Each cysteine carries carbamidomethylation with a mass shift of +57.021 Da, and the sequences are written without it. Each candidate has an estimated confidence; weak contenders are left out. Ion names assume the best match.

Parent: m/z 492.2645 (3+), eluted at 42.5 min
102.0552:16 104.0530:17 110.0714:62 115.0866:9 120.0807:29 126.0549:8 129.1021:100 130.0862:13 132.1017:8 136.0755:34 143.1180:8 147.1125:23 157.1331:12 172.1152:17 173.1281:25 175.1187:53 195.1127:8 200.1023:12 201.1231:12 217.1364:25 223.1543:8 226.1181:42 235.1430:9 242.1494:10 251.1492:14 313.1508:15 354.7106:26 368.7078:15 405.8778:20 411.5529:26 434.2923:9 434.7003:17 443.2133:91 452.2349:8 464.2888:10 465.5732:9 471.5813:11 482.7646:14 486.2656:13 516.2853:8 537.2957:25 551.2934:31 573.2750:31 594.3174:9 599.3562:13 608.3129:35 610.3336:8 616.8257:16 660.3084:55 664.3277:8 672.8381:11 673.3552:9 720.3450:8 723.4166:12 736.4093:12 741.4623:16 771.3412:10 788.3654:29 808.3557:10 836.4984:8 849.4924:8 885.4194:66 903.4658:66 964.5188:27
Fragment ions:
y_1 +I 132.1017
b_2 +SL 201.1231
b_4 +RE 486.2656
b_5 +L 599.3562
b_6 +H 736.4093
b_6++ 368.7078
b_7 +L 849.4924
b_8 +D 964.5188
b_8++ 482.7646
b_9++ +H 551.2934
b_10++ +N 608.3129
y_2-H2O 242.1494
a_2 173.1281
immonium E 102.0552
immonium H 110.0714
Top hit: SLRELHLDHNQI - 0.99
Modifications: none | Calculated monoisotopic mass: 1473.7688 Da | Precursor error: +1.9 ppm | Bond coverage: 9 of 11 | Protein: Fibromodulin (FMOD, Q06828) | Protein's organism: Homo sapiens | Specificity: one end was not made by the enzyme | Order taken from the database: S1-L2, R3-E4

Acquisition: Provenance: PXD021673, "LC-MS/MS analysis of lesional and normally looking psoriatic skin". The sample originates from Homo sapiens. Conditions of this sample: material: healthy skin; clinical group: healthy volunteer. Proteins were digested with trypsin. Instrument: Q Exactive; fragmentation: HCD.